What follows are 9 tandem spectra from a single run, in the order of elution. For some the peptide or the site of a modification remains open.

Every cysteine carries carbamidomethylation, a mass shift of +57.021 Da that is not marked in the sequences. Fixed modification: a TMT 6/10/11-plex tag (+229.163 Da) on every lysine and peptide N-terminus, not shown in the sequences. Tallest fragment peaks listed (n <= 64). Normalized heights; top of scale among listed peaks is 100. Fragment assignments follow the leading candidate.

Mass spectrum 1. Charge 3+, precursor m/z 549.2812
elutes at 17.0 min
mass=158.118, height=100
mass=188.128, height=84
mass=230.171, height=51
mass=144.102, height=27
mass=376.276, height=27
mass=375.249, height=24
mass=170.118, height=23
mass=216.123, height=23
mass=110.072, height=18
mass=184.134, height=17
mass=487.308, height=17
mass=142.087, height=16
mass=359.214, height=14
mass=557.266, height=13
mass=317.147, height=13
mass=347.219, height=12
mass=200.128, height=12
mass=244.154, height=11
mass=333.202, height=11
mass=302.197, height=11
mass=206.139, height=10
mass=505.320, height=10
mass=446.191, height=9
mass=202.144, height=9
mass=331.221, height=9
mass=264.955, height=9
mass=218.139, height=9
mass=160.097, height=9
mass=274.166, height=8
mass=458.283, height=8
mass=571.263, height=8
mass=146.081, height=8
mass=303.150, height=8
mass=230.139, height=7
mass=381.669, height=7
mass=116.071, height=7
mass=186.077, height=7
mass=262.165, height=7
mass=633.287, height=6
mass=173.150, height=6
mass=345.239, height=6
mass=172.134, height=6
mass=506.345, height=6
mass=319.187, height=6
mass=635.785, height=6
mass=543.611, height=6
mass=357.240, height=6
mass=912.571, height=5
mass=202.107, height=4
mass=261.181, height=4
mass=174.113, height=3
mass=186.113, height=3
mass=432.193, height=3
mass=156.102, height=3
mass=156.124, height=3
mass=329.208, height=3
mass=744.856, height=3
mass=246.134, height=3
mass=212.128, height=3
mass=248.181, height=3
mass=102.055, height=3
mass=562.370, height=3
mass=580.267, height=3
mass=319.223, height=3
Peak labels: -
Best candidate: no confident match

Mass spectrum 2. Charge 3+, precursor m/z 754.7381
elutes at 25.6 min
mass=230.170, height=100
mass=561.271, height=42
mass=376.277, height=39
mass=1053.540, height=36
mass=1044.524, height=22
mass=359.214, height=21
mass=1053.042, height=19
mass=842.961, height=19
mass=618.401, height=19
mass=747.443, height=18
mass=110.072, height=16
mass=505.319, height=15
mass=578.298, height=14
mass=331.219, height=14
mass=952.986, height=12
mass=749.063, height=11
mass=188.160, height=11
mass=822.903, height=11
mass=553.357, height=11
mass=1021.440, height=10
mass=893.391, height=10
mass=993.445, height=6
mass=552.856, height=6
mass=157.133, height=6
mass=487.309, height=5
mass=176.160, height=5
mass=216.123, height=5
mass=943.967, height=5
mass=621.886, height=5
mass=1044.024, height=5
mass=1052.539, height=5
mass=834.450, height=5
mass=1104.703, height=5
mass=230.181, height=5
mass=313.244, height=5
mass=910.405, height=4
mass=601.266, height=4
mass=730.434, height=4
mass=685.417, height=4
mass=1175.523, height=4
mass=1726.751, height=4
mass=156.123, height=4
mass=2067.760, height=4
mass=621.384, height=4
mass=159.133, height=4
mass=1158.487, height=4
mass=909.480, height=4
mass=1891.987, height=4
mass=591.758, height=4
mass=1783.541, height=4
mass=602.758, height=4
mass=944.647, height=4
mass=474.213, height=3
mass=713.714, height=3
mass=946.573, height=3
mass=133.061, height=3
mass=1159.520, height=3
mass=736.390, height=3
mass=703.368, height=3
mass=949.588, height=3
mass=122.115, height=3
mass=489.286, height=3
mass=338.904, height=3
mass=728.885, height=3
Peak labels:
* 110.072 = immonium H
* 230.170 = whole tag
* 331.219 = a1
* 359.214 = b1
* 376.277 = y1
* 487.309 = y2-H2O
* 505.319 = y2
* 552.856 = y5++
* 561.271 = b3
* 618.401 = y3
* 621.384 = y6++
* 621.886 = y6++ isotope
* 685.417 = y7++
* 747.443 = y4
* 749.063 = p-NH3+++
* 822.903 = b9++
* 842.961 = y9-NH3++
* 893.391 = b5
* 943.967 = b11++
* 993.445 = a6
* 1021.440 = b6
* 1104.703 = y5
* 1158.487 = b7
Best candidate: ESDW[+31.9898]NQHKELEK 0.90
Modified residues: dioxidation on W4
Error: +1.2 ppm
Bond coverage: 9 of 11
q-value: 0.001
Residues whose order the peaks leave open: S2-D3, W4-N5

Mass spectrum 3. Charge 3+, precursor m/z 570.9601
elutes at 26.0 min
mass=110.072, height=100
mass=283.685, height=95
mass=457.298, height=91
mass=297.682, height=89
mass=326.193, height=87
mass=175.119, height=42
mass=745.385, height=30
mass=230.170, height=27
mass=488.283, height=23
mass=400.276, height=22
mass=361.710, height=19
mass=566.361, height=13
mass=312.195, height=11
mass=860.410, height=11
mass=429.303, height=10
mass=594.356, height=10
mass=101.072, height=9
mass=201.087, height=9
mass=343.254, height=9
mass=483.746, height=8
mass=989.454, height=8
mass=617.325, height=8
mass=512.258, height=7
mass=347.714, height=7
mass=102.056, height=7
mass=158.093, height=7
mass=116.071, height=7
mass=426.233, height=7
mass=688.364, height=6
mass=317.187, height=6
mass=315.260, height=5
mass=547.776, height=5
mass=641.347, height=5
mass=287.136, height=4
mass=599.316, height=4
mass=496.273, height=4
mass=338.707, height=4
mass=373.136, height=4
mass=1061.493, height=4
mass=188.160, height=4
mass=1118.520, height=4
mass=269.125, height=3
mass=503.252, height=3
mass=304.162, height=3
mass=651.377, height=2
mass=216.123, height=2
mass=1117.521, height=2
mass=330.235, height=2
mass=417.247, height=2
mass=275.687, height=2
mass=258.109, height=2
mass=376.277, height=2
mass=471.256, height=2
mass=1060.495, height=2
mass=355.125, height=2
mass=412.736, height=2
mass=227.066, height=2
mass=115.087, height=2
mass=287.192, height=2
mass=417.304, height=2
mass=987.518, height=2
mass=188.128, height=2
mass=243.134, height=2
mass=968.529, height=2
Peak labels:
* 102.056 = immonium E
* 110.072 = immonium H
* 158.093 = y1-NH3
* 175.119 = y1
* 201.087 = int AE
* 230.170 = whole tag
* 243.134 = int LE
* 258.109 = int GAE
* 287.136 = y2-NH3
* 297.682 = b4++
* 304.162 = y2
* 315.260 = a1
* 317.187 = b5-H2O++
* 326.193 = b5++
* 343.254 = b1
* 361.710 = b6++
* 373.136 = int GAED
* 400.276 = b2
* 417.247 = y3
* 426.233 = b7++
* 429.303 = a3
* 457.298 = b3
* 471.256 = y4-NH3
* 483.746 = b8++
* 488.283 = y4
* 503.252 = b9-H2O++
* 512.258 = b9++
* 547.776 = b10++
* 566.361 = a4
* 594.356 = b4
* 599.316 = y5-H2O
* 617.325 = y5
* 651.377 = b5
* 688.364 = y6
* 745.385 = y7
* 860.410 = y8
* 989.454 = y9
* 1060.495 = y10
* 1117.521 = y11
Best candidate: IGGHGAEDGAEALER 0.75 / something unlisted 0.25

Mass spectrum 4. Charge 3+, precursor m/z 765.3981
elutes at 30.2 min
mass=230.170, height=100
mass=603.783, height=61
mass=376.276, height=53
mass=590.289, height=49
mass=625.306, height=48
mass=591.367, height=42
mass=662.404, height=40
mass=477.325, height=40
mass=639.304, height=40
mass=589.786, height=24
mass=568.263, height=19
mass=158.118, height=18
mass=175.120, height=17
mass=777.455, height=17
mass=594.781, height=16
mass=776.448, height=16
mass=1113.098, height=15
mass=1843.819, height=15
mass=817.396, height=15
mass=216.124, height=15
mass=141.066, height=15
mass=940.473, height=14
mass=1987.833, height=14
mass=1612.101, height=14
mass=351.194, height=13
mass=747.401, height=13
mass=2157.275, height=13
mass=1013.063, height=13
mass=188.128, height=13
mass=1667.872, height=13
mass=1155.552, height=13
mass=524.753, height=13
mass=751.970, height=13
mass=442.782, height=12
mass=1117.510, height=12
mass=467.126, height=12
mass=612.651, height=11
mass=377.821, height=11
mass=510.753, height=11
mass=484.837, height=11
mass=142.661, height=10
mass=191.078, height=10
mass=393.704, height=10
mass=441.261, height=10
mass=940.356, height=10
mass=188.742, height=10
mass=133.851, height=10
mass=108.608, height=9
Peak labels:
* 230.170 = whole tag
* 351.194 = b4++
* 376.276 = y1
* 477.325 = y2
* 524.753 = b6++
* 568.263 = b7++
* 591.367 = y3
* 594.781 = b8-H2O++
* 603.783 = b8++
* 639.304 = b9++
* 662.404 = y4
* 776.448 = y5
* 1117.510 = b7-H2O
Best candidate: GREEW[+31.9898]ESAALQNANTK 0.85 / something unlisted 0.15
Modified residues: dioxidation on W5
Error: +0.9 ppm
Bond coverage: 10 of 15
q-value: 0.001
Residues whose order the peaks leave open: G1-E4, W5-E6, L10-Q11

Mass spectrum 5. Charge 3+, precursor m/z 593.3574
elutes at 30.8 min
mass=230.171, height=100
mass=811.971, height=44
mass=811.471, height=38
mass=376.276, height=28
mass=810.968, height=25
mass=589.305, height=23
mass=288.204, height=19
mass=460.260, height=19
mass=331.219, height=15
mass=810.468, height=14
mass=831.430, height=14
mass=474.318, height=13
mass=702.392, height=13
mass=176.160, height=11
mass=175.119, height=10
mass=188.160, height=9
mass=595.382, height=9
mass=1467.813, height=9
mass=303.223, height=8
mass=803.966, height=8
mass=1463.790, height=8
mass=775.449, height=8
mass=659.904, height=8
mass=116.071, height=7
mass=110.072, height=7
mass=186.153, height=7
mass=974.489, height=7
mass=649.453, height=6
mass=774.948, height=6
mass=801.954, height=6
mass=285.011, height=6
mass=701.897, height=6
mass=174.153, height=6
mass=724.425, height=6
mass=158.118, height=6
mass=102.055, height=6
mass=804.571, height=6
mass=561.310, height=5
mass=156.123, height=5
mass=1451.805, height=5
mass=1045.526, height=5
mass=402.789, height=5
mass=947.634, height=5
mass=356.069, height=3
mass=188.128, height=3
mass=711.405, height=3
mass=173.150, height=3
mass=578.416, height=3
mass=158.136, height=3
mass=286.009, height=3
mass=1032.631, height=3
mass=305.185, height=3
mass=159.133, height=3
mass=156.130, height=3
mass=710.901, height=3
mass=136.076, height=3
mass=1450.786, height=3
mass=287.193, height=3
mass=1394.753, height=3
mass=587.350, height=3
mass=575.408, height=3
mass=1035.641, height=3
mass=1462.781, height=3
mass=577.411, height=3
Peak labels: -
Best candidate: no reliable match

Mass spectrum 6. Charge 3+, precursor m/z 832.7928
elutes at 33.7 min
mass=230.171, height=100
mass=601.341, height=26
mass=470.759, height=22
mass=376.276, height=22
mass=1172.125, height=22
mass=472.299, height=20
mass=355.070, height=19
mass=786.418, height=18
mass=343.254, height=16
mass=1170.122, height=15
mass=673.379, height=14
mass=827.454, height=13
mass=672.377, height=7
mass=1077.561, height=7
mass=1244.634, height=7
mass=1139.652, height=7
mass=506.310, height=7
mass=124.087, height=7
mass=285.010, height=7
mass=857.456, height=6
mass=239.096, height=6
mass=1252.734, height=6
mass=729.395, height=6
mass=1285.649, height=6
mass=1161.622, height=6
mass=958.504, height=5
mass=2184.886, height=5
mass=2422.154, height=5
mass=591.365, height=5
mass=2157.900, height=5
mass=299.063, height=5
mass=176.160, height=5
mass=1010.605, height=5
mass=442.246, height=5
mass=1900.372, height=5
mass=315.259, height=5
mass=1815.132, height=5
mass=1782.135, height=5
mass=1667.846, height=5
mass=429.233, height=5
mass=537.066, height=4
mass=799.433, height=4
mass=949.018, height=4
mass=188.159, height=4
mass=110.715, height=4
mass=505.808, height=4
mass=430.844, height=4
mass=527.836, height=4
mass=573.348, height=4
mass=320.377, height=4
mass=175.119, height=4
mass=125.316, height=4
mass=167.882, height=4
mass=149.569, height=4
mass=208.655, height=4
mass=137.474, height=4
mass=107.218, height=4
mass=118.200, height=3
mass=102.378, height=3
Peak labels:
* 230.171 = whole tag
* 315.259 = a1
* 343.254 = b1
* 376.276 = y1
* 472.299 = b2
* 505.808 = y4++
* 573.348 = a3
* 601.341 = b3
* 672.377 = b4
* 729.395 = b5
* 786.418 = b6
* 857.456 = b7
* 958.504 = b8
* 1010.605 = y4
* 1077.561 = y16++
* 1139.652 = y5
* 1244.634 = b11
* 1252.734 = y6
Best candidate: LEEAGGATSAQIEM[+31.9898]NKK 0.90
Modified residues: dioxidation on M14
Error: +2.2 ppm
Bond coverage: 12 of 16
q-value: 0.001
Residues whose order the peaks leave open: S9-Q11, M14-K16

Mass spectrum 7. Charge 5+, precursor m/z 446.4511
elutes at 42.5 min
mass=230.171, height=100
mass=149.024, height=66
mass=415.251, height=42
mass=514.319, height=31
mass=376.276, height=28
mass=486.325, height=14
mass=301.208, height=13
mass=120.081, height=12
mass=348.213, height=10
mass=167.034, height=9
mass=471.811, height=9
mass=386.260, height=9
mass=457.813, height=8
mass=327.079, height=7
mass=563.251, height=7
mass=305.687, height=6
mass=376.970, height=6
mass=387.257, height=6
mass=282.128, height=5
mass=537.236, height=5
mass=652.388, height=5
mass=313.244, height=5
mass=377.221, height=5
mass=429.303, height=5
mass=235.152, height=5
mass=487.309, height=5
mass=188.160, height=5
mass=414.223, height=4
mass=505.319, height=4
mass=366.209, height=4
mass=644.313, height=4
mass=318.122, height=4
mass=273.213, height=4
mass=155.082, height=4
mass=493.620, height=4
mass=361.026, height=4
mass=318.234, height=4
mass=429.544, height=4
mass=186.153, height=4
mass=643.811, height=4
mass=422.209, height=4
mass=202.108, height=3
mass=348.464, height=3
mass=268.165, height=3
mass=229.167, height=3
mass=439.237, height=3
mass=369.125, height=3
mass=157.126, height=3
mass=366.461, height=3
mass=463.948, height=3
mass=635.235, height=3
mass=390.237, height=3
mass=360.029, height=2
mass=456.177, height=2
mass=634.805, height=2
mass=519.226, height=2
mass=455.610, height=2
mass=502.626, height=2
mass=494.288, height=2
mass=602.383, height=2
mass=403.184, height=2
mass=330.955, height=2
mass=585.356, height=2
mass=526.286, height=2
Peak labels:
* 120.081 = immonium F
* 230.171 = whole tag
* 268.165 = int PGL
* 273.213 = a1
* 301.208 = b1
* 376.276 = y1
* 387.257 = a2
* 403.184 = y4++
* 415.251 = b2
* 471.811 = b5++
* 486.325 = a3
* 487.309 = y2-H2O
* 505.319 = y2
* 514.319 = b3
* 585.356 = b4
* 634.805 = y9-H2O++
* 635.235 = int PGLVDD[+37.9469]
* 643.811 = y9++
* 644.313 = y9++ isotope
* 652.388 = y3
Best candidate: ANVAKPGLVDDFEK and a calcium ion in place of two protons (+37.947 Da), position not fixed by the fragments 0.90

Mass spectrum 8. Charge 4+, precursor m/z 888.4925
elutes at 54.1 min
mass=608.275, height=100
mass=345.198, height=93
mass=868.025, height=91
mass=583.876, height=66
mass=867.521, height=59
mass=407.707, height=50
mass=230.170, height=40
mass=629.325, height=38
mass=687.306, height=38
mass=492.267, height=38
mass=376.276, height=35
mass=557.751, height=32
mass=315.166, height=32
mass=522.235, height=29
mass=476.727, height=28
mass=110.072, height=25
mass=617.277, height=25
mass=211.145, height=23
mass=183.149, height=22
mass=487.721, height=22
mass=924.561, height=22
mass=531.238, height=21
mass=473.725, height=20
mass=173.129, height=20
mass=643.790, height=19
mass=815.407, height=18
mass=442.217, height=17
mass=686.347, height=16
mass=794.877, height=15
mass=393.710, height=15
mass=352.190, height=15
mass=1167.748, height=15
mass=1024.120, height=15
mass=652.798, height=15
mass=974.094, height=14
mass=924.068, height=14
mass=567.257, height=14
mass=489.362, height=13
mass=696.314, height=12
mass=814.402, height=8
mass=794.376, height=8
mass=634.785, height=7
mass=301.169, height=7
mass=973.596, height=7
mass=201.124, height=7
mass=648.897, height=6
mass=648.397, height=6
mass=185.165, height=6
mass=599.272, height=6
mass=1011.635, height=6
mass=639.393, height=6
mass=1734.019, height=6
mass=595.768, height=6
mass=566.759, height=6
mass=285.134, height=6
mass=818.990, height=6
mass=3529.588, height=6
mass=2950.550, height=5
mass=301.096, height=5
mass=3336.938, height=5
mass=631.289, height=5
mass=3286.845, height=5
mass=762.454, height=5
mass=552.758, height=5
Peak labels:
* 110.072 = immonium H
* 173.129 = int SL-CO
* 183.149 = int LP-CO
* 201.124 = int SL
* 211.145 = int LP
* 230.170 = whole tag
* 285.134 = int FH
* 315.166 = b3++
* 345.198 = b1
* 376.276 = y1
* 407.707 = b5++
* 487.721 = b6++
* 489.362 = y2
* 492.267 = b2
* 522.235 = b7-H2O++
* 531.238 = b7++
* 557.751 = b8-H2O++
* 566.759 = b8++
* 583.876 = y8++
* 608.275 = b9-H2O++
* 617.277 = b9++
* 629.325 = b3
* 639.393 = y9-H2O++
* 643.790 = b10-H2O++
* 648.397 = y9++
* 648.897 = y9++ isotope
* 652.798 = b10++
* 686.347 = b4
* 687.306 = b11-H2O++
* 696.314 = b11++
* 762.454 = y11++
* 794.376 = b13-H2O++
* 794.877 = b13-NH3++
* 814.402 = b5
* 818.990 = y12++
* 867.521 = y13++
* 868.025 = y13++ isotope
* 924.068 = y14++
* 973.596 = y15++
* 974.094 = y15++ isotope
* 1024.120 = y16++
* 1734.019 = y13
Best candidate: N[+0.9840]FHGQCSATASLTVLPLVEEPPREVVLK 0.99
Modified residues: deamidation on N1
Error: +3.9 ppm
Bond coverage: 21 of 27
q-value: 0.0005
Residues whose order the peaks leave open: V18-E19, P21-V26

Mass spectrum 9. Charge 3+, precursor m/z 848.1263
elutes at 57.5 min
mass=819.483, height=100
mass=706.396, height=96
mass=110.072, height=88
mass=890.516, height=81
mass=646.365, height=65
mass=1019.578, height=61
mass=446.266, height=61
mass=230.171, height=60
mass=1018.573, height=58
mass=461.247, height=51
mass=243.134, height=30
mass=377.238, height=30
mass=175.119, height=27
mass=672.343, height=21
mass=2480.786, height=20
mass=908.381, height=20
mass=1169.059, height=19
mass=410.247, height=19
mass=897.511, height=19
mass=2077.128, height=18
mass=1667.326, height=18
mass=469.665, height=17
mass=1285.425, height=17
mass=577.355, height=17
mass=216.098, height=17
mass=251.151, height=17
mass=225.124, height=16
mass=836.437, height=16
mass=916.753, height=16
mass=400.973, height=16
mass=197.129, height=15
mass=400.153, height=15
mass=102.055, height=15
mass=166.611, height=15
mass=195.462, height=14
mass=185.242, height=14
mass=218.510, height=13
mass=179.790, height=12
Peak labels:
* 102.055 = immonium E
* 110.072 = immonium H
* 175.119 = y1
* 216.098 = int SQ
* 225.124 = int EL-H2O
* 230.171 = whole tag
* 243.134 = int EL
* 251.151 = int HL
* 377.238 = b1
* 461.247 = y4
* 577.355 = b3
* 706.396 = b4
* 819.483 = b5
* 890.516 = b6
* 1018.573 = b7
* 1019.578 = y9-H2O
Best candidate: FLSELAQLEEN[+0.9840]VHLARSQAR selected as M+1 0.55 / FLSELAQLEENVHLARSQ[+0.9840]AR selected as M+1 0.30 / something unlisted 0.15

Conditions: The biological source of the sample is Mus musculus. The sample: strain: C57BL/6 background; material: tibialis anterior muscle; health: mixed: healthy and Duchenne muscular dystrophy models; time: 80 weeks of age; multiplexed genotypes: wild type, mdx, mdx52 (3 mice each); fraction: IEF fraction 71. The proteins underwent trypsin digestion. Instrument: Q Exactive; fragmentation: HCD.